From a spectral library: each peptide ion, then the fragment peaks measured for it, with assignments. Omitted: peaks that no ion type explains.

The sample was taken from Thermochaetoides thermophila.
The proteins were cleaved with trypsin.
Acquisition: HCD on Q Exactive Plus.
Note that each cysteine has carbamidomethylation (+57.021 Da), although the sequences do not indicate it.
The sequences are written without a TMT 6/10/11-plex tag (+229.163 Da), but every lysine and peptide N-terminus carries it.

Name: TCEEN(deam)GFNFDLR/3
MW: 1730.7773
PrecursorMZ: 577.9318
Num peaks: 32
102.055 271 E immonium
120.080 932 F immonium
158.092 43 y1-NH3
175.119 230 y1
230.170 192 tag ion
262.118 95 internal FN
271.176 62 y2-NH3
288.202 999 y2
331.217 251 b1
403.229 207 y3
463.252 122 a2
491.247 725 b2
550.297 383 y4
592.295 299 a3
620.290 834 b3
647.314 211 y5-NH3
664.340 655 y5
721.337 167 a4
731.318 58 b4-H2O
749.333 507 b4
794.376 56 y6-NH3
811.409 262 y6
851.400 51 y7-NH3
864.358 159 b5
868.430 284 y7
893.389 123 a6
903.370 136 b6-H2O
921.380 460 b6
966.435 84 y8-NH3
983.457 502 y8
1068.450 61 b7
1112.502 53 y9
Estimated confidence: very high, 99%